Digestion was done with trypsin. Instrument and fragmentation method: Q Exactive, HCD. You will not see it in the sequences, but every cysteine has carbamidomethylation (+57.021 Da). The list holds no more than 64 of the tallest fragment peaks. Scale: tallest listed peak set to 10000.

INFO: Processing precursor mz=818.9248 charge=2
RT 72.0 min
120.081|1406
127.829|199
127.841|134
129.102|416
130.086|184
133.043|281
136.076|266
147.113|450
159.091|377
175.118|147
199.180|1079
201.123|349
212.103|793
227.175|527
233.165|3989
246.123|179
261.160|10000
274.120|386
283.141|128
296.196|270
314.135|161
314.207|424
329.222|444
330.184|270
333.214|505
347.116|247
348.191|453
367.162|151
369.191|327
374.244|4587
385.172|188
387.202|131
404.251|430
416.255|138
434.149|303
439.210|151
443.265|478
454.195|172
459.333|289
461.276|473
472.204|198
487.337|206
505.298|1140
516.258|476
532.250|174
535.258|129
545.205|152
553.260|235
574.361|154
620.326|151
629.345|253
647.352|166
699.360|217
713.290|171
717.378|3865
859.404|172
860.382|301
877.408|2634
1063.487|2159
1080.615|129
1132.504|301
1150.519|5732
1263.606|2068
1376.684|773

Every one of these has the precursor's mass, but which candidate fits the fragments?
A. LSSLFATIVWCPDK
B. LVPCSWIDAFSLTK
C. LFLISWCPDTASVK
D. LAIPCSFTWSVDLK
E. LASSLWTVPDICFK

Choice C (LFLISWCPDTASVK).

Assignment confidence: near certain
Peak identities: 120.08 -> imm. F; 129.10 -> y1-H2O; 130.09 -> y1-NH3; 133.04 -> imm. C(cam); 147.11 -> y1; 159.09 -> imm. W; 199.18 -> internal LI-CO; 201.12 -> internal IS; 227.18 -> internal LI; 233.17 -> a2; 246.12 -> internal SW-CO; 261.16 -> b2; 274.12 -> internal SW; 296.20 -> internal LIS-H2O; 314.14 -> internal PDT; 314.21 -> internal LIS; 333.21 -> y3; 347.12 -> internal WC; 369.19 -> internal ISW-H2O; 374.24 -> b3; 385.17 -> internal PDTA; 387.20 -> internal ISW; 404.25 -> y4; 434.15 -> internal SWC; 439.21 -> y8^2; 461.28 -> internal FLIS; 472.20 -> internal PDTAS; 505.30 -> y5; 532.25 -> y9^2; 574.36 -> b5; 620.33 -> y6; 717.38 -> y7; 859.40 -> y8-H2O; 860.38 -> y8-NH3; 877.41 -> y8; 1063.49 -> y9; 1132.50 -> y10-H2O; 1150.52 -> y10; 1263.61 -> y11; 1376.68 -> y12